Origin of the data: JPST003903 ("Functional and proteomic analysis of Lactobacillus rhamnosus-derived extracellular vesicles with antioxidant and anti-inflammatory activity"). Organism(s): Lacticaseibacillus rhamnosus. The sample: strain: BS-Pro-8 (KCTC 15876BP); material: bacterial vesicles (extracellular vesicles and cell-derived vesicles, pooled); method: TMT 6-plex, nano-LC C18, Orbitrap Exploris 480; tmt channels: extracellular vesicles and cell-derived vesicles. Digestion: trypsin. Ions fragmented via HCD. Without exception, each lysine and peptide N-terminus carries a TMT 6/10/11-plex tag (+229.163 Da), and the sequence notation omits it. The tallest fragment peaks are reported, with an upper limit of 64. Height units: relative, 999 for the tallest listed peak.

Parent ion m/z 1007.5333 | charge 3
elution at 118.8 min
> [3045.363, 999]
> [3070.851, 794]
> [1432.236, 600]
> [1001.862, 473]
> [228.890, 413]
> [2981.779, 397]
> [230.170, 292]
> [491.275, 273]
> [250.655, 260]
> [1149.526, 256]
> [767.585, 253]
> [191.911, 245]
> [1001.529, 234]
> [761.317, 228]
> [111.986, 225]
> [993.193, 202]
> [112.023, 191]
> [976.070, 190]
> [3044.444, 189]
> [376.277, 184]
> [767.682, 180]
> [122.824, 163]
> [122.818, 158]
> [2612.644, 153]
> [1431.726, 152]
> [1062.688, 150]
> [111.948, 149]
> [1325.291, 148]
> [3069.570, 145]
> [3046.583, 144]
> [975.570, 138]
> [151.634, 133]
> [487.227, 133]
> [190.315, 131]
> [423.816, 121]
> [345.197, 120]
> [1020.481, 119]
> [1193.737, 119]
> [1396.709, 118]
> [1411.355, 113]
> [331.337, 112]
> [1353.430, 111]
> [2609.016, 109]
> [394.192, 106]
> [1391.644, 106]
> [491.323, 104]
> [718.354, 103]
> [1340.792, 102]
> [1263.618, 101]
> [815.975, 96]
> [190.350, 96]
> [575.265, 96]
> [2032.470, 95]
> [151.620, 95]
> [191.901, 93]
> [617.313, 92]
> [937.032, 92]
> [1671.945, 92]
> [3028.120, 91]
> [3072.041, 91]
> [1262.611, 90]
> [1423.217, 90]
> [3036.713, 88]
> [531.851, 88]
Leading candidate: DNGTTSSQEIETSTFMSELKK, very strong, 99%
Formula: C120[13C]12H217N28[15N]3O46S
Share of listed intensity explained: 23%
Taxon: Lacticaseibacillus rhamnosus
Measured neutral mass: 3019.578 Da
Order not fixed by the main ion series: N2-T4, S6-Q8, T12-T14, S17-E18, L19-K20
Fragment matches: 230.170 = tag ion, 345.197 = b1+, 376.277 = y1+, 423.816 = y3++, 531.851 = y5++, 617.313 = b4+, 718.354 = b5+, 1001.529 = p-H2O+++, 1001.862 = p-NH3+++, 1020.481 = b8+, 1062.688 = y5+, 1149.526 = b9+, 1193.737 = y6+, 1262.611 = b10+, 1263.618 = b10+ isotope, 1340.792 = y7+, 1391.644 = b11+